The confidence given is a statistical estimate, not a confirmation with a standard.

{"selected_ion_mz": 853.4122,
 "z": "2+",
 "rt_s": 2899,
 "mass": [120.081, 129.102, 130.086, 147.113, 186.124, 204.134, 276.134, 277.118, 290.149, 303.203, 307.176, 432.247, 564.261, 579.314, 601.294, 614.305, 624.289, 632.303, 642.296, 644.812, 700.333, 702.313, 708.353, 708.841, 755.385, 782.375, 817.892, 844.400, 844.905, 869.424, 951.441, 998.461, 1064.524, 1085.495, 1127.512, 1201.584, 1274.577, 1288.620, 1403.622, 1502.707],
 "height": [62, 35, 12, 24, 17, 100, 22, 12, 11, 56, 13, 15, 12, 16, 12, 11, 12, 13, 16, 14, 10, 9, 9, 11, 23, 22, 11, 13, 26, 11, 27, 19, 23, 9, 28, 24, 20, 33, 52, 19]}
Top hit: AAFQSHLNEEFEVGK
How sure: 99%
Also possible: none close
Matched intensity: 94%
Backbone bonds with an ion: 14 of 14
Source protein: 2-oxoglutarate dehydrogenase E1 component (Pden_0555, A1AZH3)
Position in protein: 546-560
Residues whose order the peaks leave open: none
Fragment matches: 120.081: imm F, 129.102: y1-H2O, 130.086: y1-NH3, 147.113: y1, 186.124: y2-H2O, 204.134: y2, 276.134: int. FQ, 277.118: int. EF, 290.149: b3, 303.203: y3, 432.247: y4, 564.261: b10(2+), 579.314: y5, 601.294: y10(2+), 614.305: a6, 624.289: b6-H2O, 642.296: b6, 644.812: y11(2+), 700.333: y12-NH3(2+), 702.313: b12(2+), 708.353: y6, 708.841: y12(2+), 755.385: b7, 782.375: y13(2+), 817.892: y14(2+), 844.400: p-H2O(2+), 844.905: p-NH3(2+), 869.424: b8, 951.441: y8, 998.461: b9, 1064.524: y9, 1127.512: b10, 1201.584: y10, 1274.577: b11, 1288.620: y11, 1403.622: b12

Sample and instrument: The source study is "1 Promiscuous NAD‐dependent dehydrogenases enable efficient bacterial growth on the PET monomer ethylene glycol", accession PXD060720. The sample was sourced from Paracoccus denitrificans SD1. Conditions of this sample: material: cells. Proteolysis: trypsin. Instrument used: Orbitrap Exploris 480. Fragmentation used: HCD.